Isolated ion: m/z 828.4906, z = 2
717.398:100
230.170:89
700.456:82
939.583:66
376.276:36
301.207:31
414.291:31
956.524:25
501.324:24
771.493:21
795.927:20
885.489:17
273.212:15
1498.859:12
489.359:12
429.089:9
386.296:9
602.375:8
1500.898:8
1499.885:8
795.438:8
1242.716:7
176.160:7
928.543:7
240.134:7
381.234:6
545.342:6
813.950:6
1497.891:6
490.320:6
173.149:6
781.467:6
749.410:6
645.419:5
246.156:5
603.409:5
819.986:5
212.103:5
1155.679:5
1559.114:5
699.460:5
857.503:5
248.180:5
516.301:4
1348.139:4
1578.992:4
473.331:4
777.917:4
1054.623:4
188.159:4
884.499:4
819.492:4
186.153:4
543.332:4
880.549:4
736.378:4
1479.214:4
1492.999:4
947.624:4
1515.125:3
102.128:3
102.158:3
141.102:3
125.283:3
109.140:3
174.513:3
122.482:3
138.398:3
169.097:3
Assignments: y1 = 376.276, y2 = 489.359, y3 = 603.409, y4 = 700.456, y5 = 771.493, y7 = 939.583, b1 = 301.207, b2 = 414.291, b3 = 501.324, b4 = 602.375, b5 = 717.398, b7 = 885.489, b8 = 956.524, a1 = 273.212, a2 = 386.296, a3 = 473.331, precursor-H2O²⁺ = 819.492, int. PA-CO = 141.102, int. PA = 169.097, int. PN = 212.103, int. PAA = 240.134, tag ion = 230.170, precursor-H2O²⁺ isotope = 819.986
Possible identities:
* [TMT6plex]-ALSTDPAAPNLK[TMT6plex] (prob. 99%)
Cleavages seen: 10 of 11
Observed mass: 1654.967 Da
Order not shown by the fragments: P6-A7

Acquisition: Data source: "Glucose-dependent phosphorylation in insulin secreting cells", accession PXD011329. Species: Rattus norvegicus. Sample conditions: strain: INS-1E; material: cell lysate; medium: Krebs-Ringer bicarbonate HEPES buffer; multiplexed conditions: high glucose 16.7 mM and low glucose 2.5 mM at 5, 30 and 60 min. Digestion enzyme: trypsin. Instrument of acquisition: LTQ Orbitrap Elite.